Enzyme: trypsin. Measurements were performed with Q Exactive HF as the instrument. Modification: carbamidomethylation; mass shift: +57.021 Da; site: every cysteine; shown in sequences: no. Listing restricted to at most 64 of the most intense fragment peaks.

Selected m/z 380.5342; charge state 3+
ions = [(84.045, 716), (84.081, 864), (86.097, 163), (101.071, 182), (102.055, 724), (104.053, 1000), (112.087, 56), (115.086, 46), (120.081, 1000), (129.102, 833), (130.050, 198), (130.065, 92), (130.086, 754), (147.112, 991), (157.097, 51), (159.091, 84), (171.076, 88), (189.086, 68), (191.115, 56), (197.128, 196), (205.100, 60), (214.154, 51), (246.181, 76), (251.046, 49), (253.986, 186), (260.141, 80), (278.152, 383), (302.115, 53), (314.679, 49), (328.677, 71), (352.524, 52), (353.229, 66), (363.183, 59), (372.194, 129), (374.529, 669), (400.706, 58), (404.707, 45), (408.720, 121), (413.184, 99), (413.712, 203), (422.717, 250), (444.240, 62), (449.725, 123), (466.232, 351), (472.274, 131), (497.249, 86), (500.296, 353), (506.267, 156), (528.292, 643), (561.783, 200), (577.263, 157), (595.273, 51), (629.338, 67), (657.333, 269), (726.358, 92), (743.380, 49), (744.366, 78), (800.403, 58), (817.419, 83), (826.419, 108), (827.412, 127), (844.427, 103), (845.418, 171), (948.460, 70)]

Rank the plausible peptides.
QLRFESTMK
Estimated probability: 0.99
Other contenders: none

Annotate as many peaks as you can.
imm(E-18) (84.045) | imm(K-17) (84.081) | imm(L/I) (86.097) | a1 (101.071) | imm(E) (102.055) | imm(M) (104.053) | imm(R-17) (112.087) | imm(F) (120.081) | y1-18 (129.102) | y1-17 (130.086) | y1 (147.112) | internal-ST-18 (171.076) | internal-ST (189.086) | b3-17^2 (191.115) | a2 (214.154) | y2-18 (260.141) | y2 (278.152) | b5-18^2 (328.677) | b6-18^2 (372.194) | precursor-18^3 (374.529) | b7-18^2 (422.717) | y7^2 (449.725) | y4 (466.232) | y8^2 (506.267) | b4-17 (528.292) | y5-18 (577.263) | y5 (595.273) | b5-17 (657.333) | b6-18 (743.380) | b6-17 (744.366) | b7-18 (844.427) | b7-17 (845.418)

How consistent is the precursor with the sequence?
Against the calculated m/z of 380.5341, the error is +0.3 ppm.